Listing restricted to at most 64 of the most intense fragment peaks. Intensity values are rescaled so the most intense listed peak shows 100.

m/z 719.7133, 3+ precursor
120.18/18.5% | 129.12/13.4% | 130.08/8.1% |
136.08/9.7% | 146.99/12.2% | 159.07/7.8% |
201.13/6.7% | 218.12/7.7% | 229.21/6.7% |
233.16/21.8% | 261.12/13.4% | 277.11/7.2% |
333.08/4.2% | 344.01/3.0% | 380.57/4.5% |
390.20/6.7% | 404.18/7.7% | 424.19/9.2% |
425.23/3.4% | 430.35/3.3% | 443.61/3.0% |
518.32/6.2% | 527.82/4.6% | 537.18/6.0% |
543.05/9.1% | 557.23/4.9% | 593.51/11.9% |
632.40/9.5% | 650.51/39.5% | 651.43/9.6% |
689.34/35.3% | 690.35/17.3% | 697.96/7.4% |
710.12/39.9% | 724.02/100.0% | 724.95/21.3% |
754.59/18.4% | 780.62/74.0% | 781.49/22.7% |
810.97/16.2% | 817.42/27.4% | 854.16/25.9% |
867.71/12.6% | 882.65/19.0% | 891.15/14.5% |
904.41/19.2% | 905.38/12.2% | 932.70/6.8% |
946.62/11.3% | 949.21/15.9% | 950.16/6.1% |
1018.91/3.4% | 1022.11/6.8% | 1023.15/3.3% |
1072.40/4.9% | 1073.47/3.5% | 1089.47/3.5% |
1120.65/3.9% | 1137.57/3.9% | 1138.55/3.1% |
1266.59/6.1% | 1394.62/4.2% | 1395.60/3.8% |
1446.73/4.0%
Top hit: IFYLLLQECSVTDKQTQK, almost certain
Molecular formula: C97H157N23O30S | Theoretical neutral mass: 2156.1187 Da | Precursor error: -0.3 ppm | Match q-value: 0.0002 | Protein: Ubiquitin carboxyl-terminal hydrolase CYLD (Cyld, Q80TQ2) | Location: 20-37 | Neutral mass: 2156.118 Da | Residues whose order the peaks leave open: I1-F2, C9-D13, K14-Q17
Annotation: 120.18 imm F, 129.12 y1-H2O, 136.08 imm Y, 146.99 y1, 233.16 a2, 261.12 b2, 424.19 b3, 425.23 b3+i, 537.18 b4, 632.40 y5, 650.51 b5, 651.43 b5+i, 697.96 y12²⁺, 754.59 y13²⁺ or b13-H2O²⁺, 810.97 y14²⁺, 867.71 y15²⁺, 882.65 b15-H2O²⁺, 891.15 b15²⁺ or b7, 949.21 y16²⁺, 1137.57 y10, 1138.55 y10+i, 1266.59 y11, 1394.62 y12, 1395.60 y12+i

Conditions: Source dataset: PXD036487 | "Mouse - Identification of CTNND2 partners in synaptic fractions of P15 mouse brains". In terms of species, the sample is from Mus musculus. Recorded for this sample: strain: Swiss; material: brain synaptic membrane fraction; time: postnatal day 15. Proteolysis was carried out with trypsin. Measured on Orbitrap Fusion (HCD). Expect fragment mass errors of up to 0.5 m/z.